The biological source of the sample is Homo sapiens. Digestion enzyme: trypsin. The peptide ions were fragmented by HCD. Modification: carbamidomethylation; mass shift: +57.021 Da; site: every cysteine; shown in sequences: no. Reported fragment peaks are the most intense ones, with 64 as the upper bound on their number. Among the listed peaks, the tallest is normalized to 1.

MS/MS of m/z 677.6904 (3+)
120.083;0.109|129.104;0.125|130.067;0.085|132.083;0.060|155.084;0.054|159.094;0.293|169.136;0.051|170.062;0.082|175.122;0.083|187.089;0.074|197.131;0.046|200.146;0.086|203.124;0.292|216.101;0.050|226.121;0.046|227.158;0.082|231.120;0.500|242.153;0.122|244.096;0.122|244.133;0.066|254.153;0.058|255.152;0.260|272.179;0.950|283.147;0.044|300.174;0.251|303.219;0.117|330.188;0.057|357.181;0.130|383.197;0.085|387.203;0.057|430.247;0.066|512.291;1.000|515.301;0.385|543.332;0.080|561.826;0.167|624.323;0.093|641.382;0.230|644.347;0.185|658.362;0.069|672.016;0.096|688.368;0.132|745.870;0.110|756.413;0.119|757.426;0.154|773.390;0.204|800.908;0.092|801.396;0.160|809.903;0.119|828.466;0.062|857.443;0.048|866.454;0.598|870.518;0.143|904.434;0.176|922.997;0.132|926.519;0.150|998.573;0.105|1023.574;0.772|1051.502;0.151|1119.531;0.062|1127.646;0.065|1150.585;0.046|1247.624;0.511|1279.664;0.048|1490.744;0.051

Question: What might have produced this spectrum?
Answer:
1) WILQDKPVFMEEPDRK	99%

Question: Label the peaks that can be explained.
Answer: immonium F = 120.083, y1-H2O = 129.104, immonium W = 159.094, PV-CO internal = 169.136, PV internal = 197.131, QD-CO internal = 216.101, LQ internal = 242.153, QD internal = 244.096, DK internal = 244.133, a2 = 272.179, b2 = 300.174, y2 = 303.219, LQD internal = 357.181, y6(2+) = 387.203, y4 = 515.301, y10(2+) = 624.323, y5 = 644.347, precursor-NH3(3+) = 672.016, y11(2+) = 688.368, y12(2+) = 745.870, y6 = 773.390, y13-H2O(2+) = 800.908, y13-NH3(2+) = 801.396, y13(2+) = 809.903, y14-H2O(2+) = 857.443, y14(2+) = 866.454, y7 = 904.434, y15(2+) = 922.997, y8 = 1051.502, b9 = 1127.646, y9 = 1150.585, y10 = 1247.624, y12 = 1490.744